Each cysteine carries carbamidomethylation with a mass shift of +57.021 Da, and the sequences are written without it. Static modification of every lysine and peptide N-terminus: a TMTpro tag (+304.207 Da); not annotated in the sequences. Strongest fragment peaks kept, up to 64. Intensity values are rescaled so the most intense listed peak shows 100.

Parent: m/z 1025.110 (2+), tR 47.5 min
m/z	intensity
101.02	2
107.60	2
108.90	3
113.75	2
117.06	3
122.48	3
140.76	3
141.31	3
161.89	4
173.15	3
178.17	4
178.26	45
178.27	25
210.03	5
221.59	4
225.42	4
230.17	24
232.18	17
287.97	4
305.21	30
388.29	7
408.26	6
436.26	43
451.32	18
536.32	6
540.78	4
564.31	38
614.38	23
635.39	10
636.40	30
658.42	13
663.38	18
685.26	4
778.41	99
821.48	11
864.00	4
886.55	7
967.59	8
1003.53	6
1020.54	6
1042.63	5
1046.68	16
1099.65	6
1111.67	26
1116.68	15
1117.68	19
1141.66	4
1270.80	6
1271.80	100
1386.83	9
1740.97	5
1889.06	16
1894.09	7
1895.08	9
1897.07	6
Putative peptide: MQVDPQKYK
Assignment confidence: 0.99
Not ruled out: n/a
Modifications: only the fixed ones
Elemental formula: C74[13C]21H156N16[15N]6O24S
Theoretical neutral mass: 2048.1910 Da
Explained intensity: 59%
Bonds covered: 7 of 8
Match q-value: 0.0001
Source protein: Solute carrier family 25 member 3 (Slc25a3, Q8VEM8)
Residues: 88-96
Protein's organism: Mus musculus
Neutral mass: 2048.205 Da
Order taken from the database: P5-Q6
Assigned peaks: 1271.80 -> y5+; 778.41 -> b4+; 436.26 -> b1+; 564.31 -> b2+; 636.40 -> y5++; 305.21 -> tag ion; 614.38 -> y2+; 663.38 -> b3+; 451.32 -> y1+; 1046.68 -> y3+; 658.42 -> PQK internal; 821.48 -> PQKY internal; 635.39 -> a3+; 1386.83 -> y6+; 536.32 -> a2+; 1003.53 -> b6+; 408.26 -> a1+

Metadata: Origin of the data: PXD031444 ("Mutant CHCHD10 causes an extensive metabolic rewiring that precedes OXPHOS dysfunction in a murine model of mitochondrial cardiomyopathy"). Taxonomy: Mus musculus. Conditions of this sample: material: heart. Proteins were subjected to digestion with trypsin. MS/MS on Orbitrap Fusion Lumos, fragmentation by HCD.